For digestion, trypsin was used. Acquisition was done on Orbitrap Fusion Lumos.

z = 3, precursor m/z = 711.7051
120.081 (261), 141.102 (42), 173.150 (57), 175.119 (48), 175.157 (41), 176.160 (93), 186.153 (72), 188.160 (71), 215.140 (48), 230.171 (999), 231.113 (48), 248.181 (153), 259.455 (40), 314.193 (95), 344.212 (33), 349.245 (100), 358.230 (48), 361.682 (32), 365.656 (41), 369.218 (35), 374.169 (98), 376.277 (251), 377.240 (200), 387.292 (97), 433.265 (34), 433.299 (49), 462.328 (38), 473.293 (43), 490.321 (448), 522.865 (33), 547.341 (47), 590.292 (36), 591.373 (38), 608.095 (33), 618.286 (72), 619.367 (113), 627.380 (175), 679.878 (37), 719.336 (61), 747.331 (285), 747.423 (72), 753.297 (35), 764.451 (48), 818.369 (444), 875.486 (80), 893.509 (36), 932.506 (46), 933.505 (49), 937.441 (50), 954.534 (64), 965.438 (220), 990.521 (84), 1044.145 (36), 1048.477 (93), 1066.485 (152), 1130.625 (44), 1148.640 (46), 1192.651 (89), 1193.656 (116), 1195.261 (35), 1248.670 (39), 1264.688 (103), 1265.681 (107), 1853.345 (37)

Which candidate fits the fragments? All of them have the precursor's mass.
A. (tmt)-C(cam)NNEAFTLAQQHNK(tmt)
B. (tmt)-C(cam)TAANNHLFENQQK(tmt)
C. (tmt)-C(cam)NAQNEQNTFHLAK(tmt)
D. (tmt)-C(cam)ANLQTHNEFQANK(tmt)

A
b and y ion matches: 10 for A, 2 for B, 2 for C and 2 for D.

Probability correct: 99%
Ions assigned:
y1	376.277
y2	490.321
y3	627.380
y3^2	314.193
y6	954.534
b3	618.286
b4	747.331
b5	818.369
b6	965.438
b7	1066.485
y2-17	473.293
b7-18	1048.477
a3	590.292
a4	719.336
a6	937.441
F immonium	120.081
tag ion	230.171